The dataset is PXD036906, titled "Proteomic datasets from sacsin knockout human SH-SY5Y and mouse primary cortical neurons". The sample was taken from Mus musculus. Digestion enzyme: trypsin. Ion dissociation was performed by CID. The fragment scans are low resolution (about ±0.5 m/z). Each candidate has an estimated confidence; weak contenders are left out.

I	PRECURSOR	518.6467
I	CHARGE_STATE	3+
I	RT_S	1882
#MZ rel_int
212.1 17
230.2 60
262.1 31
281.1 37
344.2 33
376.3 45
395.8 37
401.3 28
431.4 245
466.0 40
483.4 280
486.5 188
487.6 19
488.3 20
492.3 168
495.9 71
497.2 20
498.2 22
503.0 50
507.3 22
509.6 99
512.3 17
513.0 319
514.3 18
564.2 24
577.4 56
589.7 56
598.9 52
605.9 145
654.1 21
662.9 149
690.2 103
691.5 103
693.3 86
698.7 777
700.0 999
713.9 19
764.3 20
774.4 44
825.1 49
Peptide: (+229.16)-NGYEAGK(+229.16)K(+229.16) [very strong]
Chemical formula: C61[13C]12H119N14[15N]3O19 | Intensity explained: 24% | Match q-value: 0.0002
Ions assigned:
b1: 344.2
y1: 376.3
y3++: 395.8
b2: 401.3
y4++: 431.4
y5++: 495.9
precursor-H2O+++: 513.0
b3: 564.2
y6++: 577.4
y7++: 605.9
b4: 693.3
b5: 764.3